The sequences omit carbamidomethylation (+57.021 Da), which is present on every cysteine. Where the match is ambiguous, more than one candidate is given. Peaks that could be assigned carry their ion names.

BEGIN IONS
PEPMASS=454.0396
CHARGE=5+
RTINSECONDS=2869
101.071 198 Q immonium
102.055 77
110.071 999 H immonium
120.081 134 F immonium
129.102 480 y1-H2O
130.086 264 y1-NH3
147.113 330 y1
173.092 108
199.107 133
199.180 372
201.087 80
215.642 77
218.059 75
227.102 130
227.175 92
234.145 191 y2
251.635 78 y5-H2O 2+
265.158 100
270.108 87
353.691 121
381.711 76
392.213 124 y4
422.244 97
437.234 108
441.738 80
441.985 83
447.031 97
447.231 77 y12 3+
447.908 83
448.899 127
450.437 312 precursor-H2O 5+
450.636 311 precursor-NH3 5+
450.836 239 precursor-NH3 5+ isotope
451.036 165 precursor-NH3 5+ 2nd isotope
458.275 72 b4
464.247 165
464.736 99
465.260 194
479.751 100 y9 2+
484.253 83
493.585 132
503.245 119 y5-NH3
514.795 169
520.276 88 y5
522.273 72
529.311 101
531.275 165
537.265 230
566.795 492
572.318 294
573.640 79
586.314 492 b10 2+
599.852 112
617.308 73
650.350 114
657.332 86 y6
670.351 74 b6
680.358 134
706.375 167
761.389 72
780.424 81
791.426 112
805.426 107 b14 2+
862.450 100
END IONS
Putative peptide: TRSLPDRTPFHTSLHQGTSK - very strong
Mass error: +0.1 ppm; Matched intensity: 48%; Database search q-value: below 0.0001; Protein match: Dematin (DMTN, Q08495); Position in protein: 267-286

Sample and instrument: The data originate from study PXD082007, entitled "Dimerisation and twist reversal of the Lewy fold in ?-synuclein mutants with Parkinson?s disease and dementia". Sample source (organism): Homo sapiens. The sample: material: brain; extract: sarkosyl-insoluble fraction; clinical group: Parkinson's disease; method: label-free LC-MS/MS, Q Exactive Plus. Protein cleavage by trypsin. Fragmentation: HCD.